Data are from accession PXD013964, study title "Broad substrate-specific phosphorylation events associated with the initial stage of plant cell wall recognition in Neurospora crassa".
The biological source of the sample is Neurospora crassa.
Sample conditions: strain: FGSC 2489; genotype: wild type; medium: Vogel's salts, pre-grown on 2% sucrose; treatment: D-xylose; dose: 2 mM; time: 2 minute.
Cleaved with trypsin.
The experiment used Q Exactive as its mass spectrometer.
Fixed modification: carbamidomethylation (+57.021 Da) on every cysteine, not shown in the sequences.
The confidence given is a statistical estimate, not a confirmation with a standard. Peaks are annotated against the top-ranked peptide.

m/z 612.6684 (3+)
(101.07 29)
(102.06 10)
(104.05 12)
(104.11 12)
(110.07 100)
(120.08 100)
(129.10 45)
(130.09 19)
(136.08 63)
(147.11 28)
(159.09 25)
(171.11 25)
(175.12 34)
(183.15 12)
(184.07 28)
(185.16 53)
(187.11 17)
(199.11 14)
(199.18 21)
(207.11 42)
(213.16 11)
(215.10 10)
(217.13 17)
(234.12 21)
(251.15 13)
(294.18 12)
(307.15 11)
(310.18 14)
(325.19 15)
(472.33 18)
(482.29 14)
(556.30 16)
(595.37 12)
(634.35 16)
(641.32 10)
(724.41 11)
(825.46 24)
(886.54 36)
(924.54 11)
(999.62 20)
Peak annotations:
- 175.12: y1 +R
- 472.33: y4 +LAL
- 294.18: y5++ +D
- 886.54: y8 +SVL
- 999.62: y9 +L
- 213.16: b2 +LV
- 310.18: b3-H2O
- 185.16: a2
- 102.06: immonium E
- 110.07: immonium H
Assignment: LVDGADEHLSVLDLALR
Certainty: 0.90
Modifications: none; Elemental formula: C80H134N22O27; Calculated monoisotopic mass: 1834.9789 Da; Precursor error: +2.4 ppm; Matched intensity: 31%; Bonds covered: 6 of 16; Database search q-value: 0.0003; Protein: Replication factor C subunit 2 (NCU02687, Q7SH42); Protein positions: 363-379; Organism: Neurospora crassa; Measured neutral mass: 1834.983 Da; Residues the ladder does not order: L1-V2, D3-H8, S10-L12, L14-L16